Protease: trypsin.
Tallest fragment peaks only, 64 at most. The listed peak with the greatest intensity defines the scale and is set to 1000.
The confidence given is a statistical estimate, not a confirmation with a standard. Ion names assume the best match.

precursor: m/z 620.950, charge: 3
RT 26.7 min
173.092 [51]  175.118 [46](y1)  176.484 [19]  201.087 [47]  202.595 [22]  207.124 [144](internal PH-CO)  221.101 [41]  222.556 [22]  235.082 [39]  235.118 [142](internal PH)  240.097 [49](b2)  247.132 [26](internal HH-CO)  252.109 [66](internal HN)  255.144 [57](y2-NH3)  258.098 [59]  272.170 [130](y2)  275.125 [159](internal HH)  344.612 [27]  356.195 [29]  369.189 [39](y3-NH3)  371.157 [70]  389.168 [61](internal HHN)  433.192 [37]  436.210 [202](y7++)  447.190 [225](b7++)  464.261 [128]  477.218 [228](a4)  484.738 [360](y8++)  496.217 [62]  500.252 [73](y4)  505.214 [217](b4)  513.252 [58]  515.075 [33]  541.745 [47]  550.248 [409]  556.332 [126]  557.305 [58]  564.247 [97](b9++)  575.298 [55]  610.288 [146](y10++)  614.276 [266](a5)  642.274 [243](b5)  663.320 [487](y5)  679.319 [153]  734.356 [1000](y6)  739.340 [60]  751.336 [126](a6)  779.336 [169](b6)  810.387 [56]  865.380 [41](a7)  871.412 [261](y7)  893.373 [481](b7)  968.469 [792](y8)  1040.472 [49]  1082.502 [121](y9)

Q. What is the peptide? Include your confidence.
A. (pyro)-QQQHHHNPHAYNNPR [99%]

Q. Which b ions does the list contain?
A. b2, b4, b5, b6, b7 and b9.

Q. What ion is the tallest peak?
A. You are looking at y6 at m/z 734.356, which corresponds to the last 6 residues (AYNNPR), charge 1+.